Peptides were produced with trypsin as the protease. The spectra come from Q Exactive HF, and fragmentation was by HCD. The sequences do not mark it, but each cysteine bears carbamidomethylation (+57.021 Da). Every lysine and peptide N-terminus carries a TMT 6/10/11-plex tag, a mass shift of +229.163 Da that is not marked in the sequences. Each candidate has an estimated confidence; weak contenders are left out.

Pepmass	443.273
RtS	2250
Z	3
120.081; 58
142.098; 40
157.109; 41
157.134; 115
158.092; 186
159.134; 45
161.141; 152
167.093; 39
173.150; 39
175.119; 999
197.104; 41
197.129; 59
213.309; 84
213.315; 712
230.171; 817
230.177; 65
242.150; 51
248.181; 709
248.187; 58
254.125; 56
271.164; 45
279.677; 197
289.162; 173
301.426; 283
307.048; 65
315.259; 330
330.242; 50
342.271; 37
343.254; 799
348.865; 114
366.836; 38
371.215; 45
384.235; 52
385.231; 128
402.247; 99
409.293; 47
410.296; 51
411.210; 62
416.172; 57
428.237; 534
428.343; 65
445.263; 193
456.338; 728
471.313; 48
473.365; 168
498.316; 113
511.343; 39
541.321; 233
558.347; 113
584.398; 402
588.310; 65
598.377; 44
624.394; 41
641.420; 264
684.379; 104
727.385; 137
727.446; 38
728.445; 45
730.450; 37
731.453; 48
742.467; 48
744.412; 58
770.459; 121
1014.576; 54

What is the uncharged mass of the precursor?
Computed: 1326.797 Da. Method: (m/z − 1.00728) × 3.

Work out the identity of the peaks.
y1 = 175.119 | y4 = 445.263 | y5 = 558.347 | y5 2+ = 279.677 | y7 = 744.412 | b1 = 343.254 | b2 = 456.338 | b3 = 584.398 | b4 = 641.420 | b5 = 770.459 | y1-H2O = 157.109 | y1-NH3 = 158.092 | y3-NH3 = 371.215 | y4-NH3 = 428.237 | y5-NH3 = 541.321 | y5-NH3 2+ = 271.164 | y7-NH3 = 727.385 | b4-NH3 = 624.394 | a1 = 315.259 | a2 = 428.343 | a5 = 742.467 | internal-LQ = 242.150 | internal-LGGR = 384.235 | cleaved tag = 230.171

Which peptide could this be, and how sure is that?
ILQGELGGRR (prob. 99%)

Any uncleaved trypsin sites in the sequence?
Cleavage was missed after R9, for a total of 1.

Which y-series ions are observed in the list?
y1, y4, y5 and y7.

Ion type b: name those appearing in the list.
b1, b2, b3, b4 and b5.

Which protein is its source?
Spectrin beta chain (Sptbn4, Q8VIE5), residues 699 to 708.